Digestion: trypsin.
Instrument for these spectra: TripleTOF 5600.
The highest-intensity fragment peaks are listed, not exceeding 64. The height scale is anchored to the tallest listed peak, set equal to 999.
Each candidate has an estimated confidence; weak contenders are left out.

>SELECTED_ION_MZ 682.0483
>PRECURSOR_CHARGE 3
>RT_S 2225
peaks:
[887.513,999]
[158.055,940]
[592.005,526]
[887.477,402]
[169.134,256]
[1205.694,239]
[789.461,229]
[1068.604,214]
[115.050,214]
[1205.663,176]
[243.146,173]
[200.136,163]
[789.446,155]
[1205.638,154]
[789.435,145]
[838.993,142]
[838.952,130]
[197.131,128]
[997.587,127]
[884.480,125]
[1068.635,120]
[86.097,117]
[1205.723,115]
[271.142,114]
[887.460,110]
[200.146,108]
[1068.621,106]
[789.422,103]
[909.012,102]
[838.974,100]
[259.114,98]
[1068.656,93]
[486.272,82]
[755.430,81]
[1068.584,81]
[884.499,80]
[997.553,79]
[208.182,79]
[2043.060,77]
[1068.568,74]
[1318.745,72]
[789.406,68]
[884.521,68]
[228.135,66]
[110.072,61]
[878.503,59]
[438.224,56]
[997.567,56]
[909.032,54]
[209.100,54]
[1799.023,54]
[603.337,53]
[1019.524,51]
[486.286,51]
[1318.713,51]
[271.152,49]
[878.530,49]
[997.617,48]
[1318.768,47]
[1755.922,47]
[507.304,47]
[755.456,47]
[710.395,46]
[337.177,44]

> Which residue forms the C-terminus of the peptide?
K, that is, lysine.

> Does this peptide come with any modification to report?
Yes. Reportable: carbamylation on the N-terminus.

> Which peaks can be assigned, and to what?
  486.272 y6+
  755.456 y8+
  884.499 y9+
  997.587 y10+
  1068.621 y11+
  1205.663 y12+
  603.337 y12++
  1318.768 y13+
  710.395 y14++
  789.446 y16++
  838.974 y17++
  887.513 y18++
  592.005 y18+++
  158.055 b1+
  271.142 b2+
  878.503 y18-H2O++
  243.146 a2+
  86.097 Imm-L/I
  110.072 Imm-H

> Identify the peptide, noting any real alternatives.
(carb)-NIPVGTTIHAIELRPGGGAK
Chance of being right: 85%
Alternatives: other [15%]